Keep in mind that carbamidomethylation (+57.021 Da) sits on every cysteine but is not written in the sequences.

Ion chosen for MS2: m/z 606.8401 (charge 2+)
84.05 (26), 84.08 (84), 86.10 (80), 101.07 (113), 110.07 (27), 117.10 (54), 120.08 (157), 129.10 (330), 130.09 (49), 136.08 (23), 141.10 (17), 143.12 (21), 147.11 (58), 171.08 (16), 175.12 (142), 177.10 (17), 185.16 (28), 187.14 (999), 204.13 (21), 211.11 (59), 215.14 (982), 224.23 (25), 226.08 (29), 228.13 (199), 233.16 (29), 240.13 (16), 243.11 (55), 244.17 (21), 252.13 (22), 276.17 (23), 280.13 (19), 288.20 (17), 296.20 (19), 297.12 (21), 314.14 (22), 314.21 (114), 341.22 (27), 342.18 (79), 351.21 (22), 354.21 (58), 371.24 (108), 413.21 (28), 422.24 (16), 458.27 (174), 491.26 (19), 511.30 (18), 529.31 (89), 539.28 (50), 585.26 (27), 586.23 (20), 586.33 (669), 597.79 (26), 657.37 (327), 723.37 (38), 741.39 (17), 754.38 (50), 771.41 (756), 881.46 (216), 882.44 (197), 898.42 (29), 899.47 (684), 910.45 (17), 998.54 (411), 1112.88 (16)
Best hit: TLVQNAGASPVR [confident]
Chemical formula: C51H89N17O17 | Theoretical neutral mass: 1211.6622 Da | Mass error: +2.8 ppm | Cleavages seen: 9 of 11 | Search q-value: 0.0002 | Protein match: T-complex protein 1 subunit gamma (BJF96_g6228, A0A2J8FCX8) | Species: Verticillium dahliae | Precursor neutral mass: 1211.666 Da | Residues whose order the peaks leave open: T1-L2, P10-V11
Ion assignments: {"y1": 175.12, "y3": 371.24, "y4": 458.27, "y5": 529.31, "y6": 586.33, "y7": 657.37, "y8": 771.41, "y9": 899.47, "y10": 998.54, "b2": 215.14, "b3": 314.21, "y3-NH3": 354.21, "y5-H2O": 511.30, "y8-NH3": 754.38, "y9-H2O": 881.46, "y9-NH3": 882.44, "y10-NH3++": 491.26, "b3-H2O": 296.20, "b5-NH3": 539.28, "a2": 187.14, "int. VQ": 228.13, "int. QN": 243.11, "int. QNA": 314.14, "int. LVQ": 341.22, "int. VQN": 342.18, "int. VQNA": 413.21, "Imm-Q-NH3": 84.05, "Imm-L/I": 86.10, "Imm-Q": 101.07}

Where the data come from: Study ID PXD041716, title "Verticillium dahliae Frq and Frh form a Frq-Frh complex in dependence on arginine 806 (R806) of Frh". Taxonomy: Verticillium dahliae JR2. Sample conditions: strain: JR2; material: mycelium; medium: simulated xylem medium; time: 2 days; extract: GFP pull-down eluate. Protease for the digest: trypsin. Spectra were acquired on Q Exactive HF. Fragment m/z values are singly charged equivalents where a charge could be assigned, and as recorded otherwise.